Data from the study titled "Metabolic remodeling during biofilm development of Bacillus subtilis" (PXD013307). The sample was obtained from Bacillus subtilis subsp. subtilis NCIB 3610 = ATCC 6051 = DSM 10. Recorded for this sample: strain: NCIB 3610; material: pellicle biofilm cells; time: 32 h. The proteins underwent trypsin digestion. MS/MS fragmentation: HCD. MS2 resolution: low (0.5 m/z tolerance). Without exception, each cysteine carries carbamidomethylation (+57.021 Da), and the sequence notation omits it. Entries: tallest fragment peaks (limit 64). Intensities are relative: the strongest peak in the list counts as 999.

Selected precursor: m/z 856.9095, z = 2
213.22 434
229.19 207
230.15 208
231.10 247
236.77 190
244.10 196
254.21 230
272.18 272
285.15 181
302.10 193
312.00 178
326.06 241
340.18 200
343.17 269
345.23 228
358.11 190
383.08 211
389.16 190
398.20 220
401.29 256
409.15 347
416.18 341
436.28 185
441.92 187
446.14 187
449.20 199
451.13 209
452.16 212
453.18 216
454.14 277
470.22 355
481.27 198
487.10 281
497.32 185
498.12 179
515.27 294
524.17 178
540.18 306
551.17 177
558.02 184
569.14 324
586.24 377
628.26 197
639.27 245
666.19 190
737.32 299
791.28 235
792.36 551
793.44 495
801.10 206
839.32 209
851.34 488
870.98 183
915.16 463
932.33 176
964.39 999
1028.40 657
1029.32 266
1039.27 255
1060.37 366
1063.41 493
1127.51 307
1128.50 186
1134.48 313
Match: AVTENAVLNANYMM[+15.9949]R, 0.50; or AVTENAVLNANYM[+15.9949]MR, 0.50
Organism: Bacillus subtilis; Neutral mass: 1711.804 Da
Peak assignments (first sequence): 453.18 y3; 1028.40 y8; 1127.51 y9; 272.18 b3; 401.29 b4; 515.27 b5; 586.24 b6; 254.21 b3-H2O; 383.08 b4-H2O; 569.14 b6-NH3; 244.10 a3; 1029.32 y8 M+1; 1128.50 y9 M+1